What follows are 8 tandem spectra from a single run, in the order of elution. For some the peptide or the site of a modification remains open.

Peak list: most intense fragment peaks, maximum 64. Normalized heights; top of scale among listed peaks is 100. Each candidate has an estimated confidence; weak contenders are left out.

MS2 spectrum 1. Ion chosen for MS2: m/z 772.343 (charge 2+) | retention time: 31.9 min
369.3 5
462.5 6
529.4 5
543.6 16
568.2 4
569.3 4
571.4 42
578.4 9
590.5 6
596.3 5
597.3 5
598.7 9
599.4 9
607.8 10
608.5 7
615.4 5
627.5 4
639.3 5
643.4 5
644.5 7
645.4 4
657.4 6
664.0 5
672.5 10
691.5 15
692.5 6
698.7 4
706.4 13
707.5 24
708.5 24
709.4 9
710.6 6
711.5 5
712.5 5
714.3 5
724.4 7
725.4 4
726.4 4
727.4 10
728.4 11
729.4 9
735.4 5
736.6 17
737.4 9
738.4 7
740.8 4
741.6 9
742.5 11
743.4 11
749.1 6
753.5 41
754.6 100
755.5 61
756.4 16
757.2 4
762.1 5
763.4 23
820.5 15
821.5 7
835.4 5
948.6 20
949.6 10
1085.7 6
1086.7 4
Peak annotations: {"y3": 462.5, "y4": 590.5, "y5": 691.5, "y6": 820.5, "y7": 948.6, "y8": 1085.7, "y8^2+": 543.6, "y9^2+": 607.8, "y10^2+": 672.5, "b5": 596.3, "b6": 724.4, "b5-H2O": 578.4, "b6-H2O": 706.4, "b7-H2O": 835.4, "a5": 568.2, "parent-H2O^2+": 763.4, "y5 M+1": 692.5, "b6 M+1": 725.4, "y6 M+1": 821.5, "y7 M+1": 949.6, "y8 M+1": 1086.7}
Match: EAEEHQETQC[+71.0371]LR (confidence 0.70)

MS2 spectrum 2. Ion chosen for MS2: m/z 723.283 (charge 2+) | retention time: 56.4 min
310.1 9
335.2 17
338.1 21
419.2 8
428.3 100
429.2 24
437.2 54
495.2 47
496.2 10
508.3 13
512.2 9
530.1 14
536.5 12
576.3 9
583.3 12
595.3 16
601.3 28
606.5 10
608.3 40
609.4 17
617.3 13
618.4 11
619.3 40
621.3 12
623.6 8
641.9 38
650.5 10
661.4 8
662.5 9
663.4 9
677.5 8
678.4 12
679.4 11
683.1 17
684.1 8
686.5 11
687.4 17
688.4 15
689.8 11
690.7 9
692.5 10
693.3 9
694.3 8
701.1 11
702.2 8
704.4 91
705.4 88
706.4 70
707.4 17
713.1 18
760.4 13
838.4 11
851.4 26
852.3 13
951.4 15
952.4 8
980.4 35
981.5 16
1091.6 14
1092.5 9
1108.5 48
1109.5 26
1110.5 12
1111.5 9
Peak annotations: {"y2": 335.2, "y3": 495.2, "y4": 608.3, "y6": 851.4, "y7": 980.4, "y8": 1108.5, "y9^2+": 641.9, "b2": 338.1, "b4": 595.3, "b6": 838.4, "b7": 951.4, "a2": 310.1, "y3 M+1": 496.2, "y4 M+1": 609.4, "y6 M+1": 852.3, "b7 M+1": 952.4, "y7 M+1": 981.5, "y8 M+1": 1109.5}
Match: YC[+71.0371]QEQDLC[+57.0215]C[+57.0215]R (confidence 0.75)

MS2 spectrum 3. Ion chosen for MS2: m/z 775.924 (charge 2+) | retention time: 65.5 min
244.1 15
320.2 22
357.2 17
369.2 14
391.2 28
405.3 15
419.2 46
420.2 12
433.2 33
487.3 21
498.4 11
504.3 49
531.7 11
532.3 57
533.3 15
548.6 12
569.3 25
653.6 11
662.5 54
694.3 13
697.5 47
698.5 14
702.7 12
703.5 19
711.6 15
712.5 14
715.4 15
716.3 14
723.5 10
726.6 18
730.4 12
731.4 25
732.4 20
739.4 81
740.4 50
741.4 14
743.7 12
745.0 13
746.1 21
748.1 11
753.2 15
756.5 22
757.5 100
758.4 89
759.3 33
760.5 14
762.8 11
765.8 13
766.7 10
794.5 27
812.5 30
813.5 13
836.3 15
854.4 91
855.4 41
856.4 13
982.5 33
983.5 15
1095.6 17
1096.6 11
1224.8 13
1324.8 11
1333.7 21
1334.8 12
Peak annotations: {"y7": 739.4, "y8": 854.4, "y9": 982.5, "y10": 1095.6, "y10^2+": 548.6, "y12^2+": 662.5, "y13^2+": 726.6, "b5": 569.3, "b6": 697.5, "b7": 812.5, "b12": 1333.7, "y8-H2O": 836.3, "b7-H2O": 794.5, "b6 M+1": 698.5, "y7 M+1": 740.4, "b7 M+1": 813.5, "y8 M+1": 855.4, "y9 M+1": 983.5, "y10 M+1": 1096.6, "b12 M+1": 1334.8}
Match: VKVELKN[+0.9840]GATYEAK (confidence 0.98)
Monoisotopic mass: 1549.8352 Da

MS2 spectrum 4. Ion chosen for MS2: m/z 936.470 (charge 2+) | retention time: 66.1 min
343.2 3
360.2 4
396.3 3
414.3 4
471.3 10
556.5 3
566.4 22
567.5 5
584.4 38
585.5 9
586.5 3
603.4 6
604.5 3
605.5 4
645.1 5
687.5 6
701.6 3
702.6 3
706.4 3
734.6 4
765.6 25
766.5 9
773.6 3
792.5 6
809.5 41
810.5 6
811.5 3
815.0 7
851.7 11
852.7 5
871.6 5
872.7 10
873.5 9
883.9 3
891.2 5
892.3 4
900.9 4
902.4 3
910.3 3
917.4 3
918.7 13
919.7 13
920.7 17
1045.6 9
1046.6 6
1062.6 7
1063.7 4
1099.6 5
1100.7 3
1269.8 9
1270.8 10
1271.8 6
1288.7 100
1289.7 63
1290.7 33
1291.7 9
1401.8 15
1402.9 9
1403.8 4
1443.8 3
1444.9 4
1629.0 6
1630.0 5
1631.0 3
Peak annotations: {"y5": 603.4, "y7": 773.6, "y9": 1062.6, "y11": 1288.7, "y11^2+": 645.1, "y12": 1401.8, "y12^2+": 701.6, "y13^2+": 765.6, "y15^2+": 851.7, "b4": 343.2, "b5": 471.3, "b6": 584.4, "b8": 810.5, "b10": 1099.6, "b12": 1269.8, "b13": 1443.8, "b15": 1629.0, "y9-NH3": 1045.6, "y11-H2O": 1270.8, "b6-H2O": 566.4, "b8-H2O": 792.5, "a6": 556.5, "y5 M+1": 604.5, "b8 M+1": 811.5, "y9-NH3 M+1": 1046.6, "y9 M+1": 1063.7, "b10 M+1": 1100.7, "y11-H2O M+1": 1271.8, "y11 M+1": 1289.7, "y12 M+1": 1402.9, "b15 M+1": 1630.0}
Match: AVGDKLPEC[+57.0215]EAVC[+71.0371]GKPK (confidence 0.90)
Monoisotopic mass: 1870.9281 Da

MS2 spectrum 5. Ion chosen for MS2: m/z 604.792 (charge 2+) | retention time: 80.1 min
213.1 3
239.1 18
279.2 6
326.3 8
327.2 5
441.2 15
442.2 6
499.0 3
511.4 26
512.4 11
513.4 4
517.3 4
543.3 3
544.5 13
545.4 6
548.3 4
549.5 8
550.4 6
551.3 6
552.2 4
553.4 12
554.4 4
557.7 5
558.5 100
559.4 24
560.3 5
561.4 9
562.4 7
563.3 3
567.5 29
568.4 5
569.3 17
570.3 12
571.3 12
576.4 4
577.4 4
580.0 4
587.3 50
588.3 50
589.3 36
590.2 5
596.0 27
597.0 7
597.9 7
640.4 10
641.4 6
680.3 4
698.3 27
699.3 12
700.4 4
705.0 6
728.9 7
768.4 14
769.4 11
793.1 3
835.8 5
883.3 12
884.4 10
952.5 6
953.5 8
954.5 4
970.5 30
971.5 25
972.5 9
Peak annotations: {"y2": 239.1, "y4": 441.2, "y5": 569.3, "y6": 698.3, "y8": 883.3, "b2": 213.1, "b3": 326.3, "b5": 511.4, "b6": 640.4, "b7": 768.4, "b9": 970.5, "y6-H2O": 680.3, "b9-H2O": 952.5, "b9-NH3": 953.5, "parent-H2O^2+": 596.0, "y4 M+1": 442.2, "b5 M+1": 512.4, "y6 M+1": 699.3, "b9-NH3 M+1": 954.5}
Match: IVLGQEQDSYG (confidence 0.99)
Monoisotopic mass: 1207.5721 Da

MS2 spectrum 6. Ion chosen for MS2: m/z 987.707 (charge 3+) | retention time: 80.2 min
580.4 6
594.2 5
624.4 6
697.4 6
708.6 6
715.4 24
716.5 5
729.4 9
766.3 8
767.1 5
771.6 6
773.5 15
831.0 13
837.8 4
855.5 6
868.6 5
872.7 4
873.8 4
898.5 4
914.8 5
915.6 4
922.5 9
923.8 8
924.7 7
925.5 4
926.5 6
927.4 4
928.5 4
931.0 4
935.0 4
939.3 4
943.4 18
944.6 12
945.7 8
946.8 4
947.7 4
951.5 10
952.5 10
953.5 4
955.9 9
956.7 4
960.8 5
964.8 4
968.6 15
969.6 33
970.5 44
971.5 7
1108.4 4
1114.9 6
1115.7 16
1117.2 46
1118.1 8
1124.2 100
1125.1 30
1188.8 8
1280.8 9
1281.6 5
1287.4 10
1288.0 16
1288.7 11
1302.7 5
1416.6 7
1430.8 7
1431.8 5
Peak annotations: {"y5": 580.4, "y7": 855.5, "y8": 970.5, "y12": 1416.6, "y13^2+": 766.3, "y19^2+": 1124.2, "y20^2+": 1188.8, "b6": 715.4, "b12": 1430.8, "b13^2+": 773.5, "b14^2+": 831.0, "b6-H2O": 697.4, "b11 or y22^2+": 1287.4, "b6 M+1": 716.5, "y8 M+1": 971.5, "b12 M+1": 1431.8}
Match: QC[+57.0215]VPTEPC[+57.0215]EDAE[+14.0157]DDC[+57.0215]GNDFQC[+57.0215]STGR (confidence 0.10) or QC[+57.0215]VPTEPC[+57.0215]E[+14.0157]DAEDDC[+57.0215]GNDFQC[+57.0215]STGR (confidence 0.10) or QC[+57.0215]VPTEPC[+57.0215]EDAEDD[+14.0157]C[+57.0215]GNDFQC[+57.0215]STGR (confidence 0.10)

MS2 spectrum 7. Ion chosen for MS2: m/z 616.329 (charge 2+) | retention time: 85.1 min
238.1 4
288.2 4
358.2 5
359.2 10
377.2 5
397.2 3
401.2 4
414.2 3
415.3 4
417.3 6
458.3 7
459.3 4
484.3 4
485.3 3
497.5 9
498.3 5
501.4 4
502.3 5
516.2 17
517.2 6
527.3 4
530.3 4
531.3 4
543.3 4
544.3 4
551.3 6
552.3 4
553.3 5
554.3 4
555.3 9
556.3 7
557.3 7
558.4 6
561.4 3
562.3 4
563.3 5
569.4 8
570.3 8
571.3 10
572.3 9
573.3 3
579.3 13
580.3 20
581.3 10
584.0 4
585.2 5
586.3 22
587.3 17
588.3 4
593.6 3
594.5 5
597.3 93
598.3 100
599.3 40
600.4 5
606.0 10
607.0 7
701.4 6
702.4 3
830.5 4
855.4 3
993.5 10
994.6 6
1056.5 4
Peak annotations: {"y6^2+": 359.2, "b3": 401.2, "y5-H2O": 570.3, "y5-NH3": 571.3, "b4-H2O": 497.5}
Match: C[+71.0371]ILNEKGDLR (confidence 0.20) or ELSEAERQLR via the M+1 peak (confidence 0.15)

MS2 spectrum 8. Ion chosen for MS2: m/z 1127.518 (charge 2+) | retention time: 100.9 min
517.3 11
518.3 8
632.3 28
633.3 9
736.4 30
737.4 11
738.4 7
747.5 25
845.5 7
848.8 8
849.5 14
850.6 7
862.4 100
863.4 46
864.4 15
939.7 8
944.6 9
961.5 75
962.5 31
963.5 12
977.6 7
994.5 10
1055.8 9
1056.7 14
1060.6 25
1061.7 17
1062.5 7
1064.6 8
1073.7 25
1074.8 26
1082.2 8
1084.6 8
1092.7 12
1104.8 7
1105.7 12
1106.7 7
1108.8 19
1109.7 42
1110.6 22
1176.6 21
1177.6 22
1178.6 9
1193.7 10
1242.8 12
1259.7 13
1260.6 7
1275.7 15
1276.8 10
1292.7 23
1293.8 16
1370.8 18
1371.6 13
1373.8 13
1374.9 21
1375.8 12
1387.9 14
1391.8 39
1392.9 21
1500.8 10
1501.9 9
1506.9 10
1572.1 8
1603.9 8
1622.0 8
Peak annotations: {"y5": 517.3, "y6": 632.3, "y7": 747.5, "y8": 862.4, "y9": 961.5, "y10": 1060.6, "y12": 1259.7, "y14": 1500.8, "b8": 994.5, "b10": 1193.7, "b11": 1292.7, "b12": 1391.8, "b13": 1506.9, "y8-NH3": 845.5, "b6-NH3": 736.4, "b7-NH3": 849.5, "b8-NH3": 977.6, "b10-NH3": 1176.6, "b11-NH3": 1275.7, "b12-H2O": 1373.8, "y6 M+1": 633.3, "b6-NH3 M+1": 737.4, "y8 M+1": 863.4, "y9 M+1": 962.5, "y10 M+1": 1061.7, "y12 M+1": 1260.6, "b11-NH3 M+1": 1276.8, "b11 M+1": 1293.8, "b12 M+1": 1392.9, "y14 M+1": 1501.9}
Match: QFYDQALQQAVVDDDANNAK via the M+1 peak (confidence 0.80)

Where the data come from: The sample material stems from Homo sapiens. Proteins were proteolysed with trypsin. Frag. method: CID. Expect fragment mass errors of up to 0.5 m/z.